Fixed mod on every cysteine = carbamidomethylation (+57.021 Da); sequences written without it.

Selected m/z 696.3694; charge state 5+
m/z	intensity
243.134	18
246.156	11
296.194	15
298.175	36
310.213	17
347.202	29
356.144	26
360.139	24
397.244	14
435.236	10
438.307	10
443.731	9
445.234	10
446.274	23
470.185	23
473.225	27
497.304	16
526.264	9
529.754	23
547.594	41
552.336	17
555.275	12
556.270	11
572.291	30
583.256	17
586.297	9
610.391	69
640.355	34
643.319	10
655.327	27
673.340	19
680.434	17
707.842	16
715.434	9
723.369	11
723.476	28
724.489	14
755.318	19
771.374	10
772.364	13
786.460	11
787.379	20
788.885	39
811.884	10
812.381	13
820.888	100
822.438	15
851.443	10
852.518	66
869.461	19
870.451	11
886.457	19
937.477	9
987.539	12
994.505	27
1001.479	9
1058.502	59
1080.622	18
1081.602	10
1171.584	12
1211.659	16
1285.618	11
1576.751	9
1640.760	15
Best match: TAKPVILEPMMLVTITVPEENLGDVM[Oxidation]GHVTAR, almost certain, 99%
Mods: oxidation on M26; Chemical formula: C152H257N39O47S3; Theoretical neutral mass: 3476.8081 Da; Matched intensity: 76%; Backbone bonds with an ion: 19 of 31; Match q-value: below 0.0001; Measured neutral mass: 3476.811 Da
Assigned peaks: 243.134 -> internal LE, 246.156 -> y2, 298.175 -> internal TVP, 310.213 -> internal PVI, 347.202 -> y3, 356.144 -> internal PEE, 360.139 -> internal PMM, 438.307 -> internal KPVI, 443.731 -> y8(2+), 446.274 -> y4, 470.185 -> internal PEEN, 473.225 -> internal PMML, 497.304 -> b5, 529.754 -> y10(2+), 547.594 -> y15(3+), 552.336 -> internal PVILE, 572.291 -> internal PMMLV, 586.297 -> y11(2+), 610.391 -> b6, 640.355 -> y6, 643.319 -> y12(2+), 673.340 -> internal PMMLVT, 707.842 -> y13(2+), 723.476 -> b7, 772.364 -> y14(2+), 787.379 -> y7, 788.885 -> y15-64(2+), 811.884 -> y15-18(2+), 812.381 -> y15-17(2+), 820.888 -> y15(2+), 852.518 -> b8, 886.457 -> y8, 994.505 -> y27(3+), 1001.479 -> y9, 1058.502 -> y10, 1080.622 -> b10, 1171.584 -> y11, 1211.659 -> b11, 1285.618 -> y12, 1640.760 -> y15

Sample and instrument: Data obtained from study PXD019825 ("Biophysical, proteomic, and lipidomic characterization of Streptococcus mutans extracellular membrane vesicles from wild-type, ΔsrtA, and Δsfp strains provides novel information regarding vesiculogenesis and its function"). The sample material stems from Streptococcus mutans serotype C. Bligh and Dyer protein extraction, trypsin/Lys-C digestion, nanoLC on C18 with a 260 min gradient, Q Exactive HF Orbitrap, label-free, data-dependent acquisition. Sample details: material: cytoplasmic membrane; medium: Terleckyj defined medium; genotype: srtA deletion. The protein sample was treated with trypsin for digestion. The instrument was Q Exactive HF.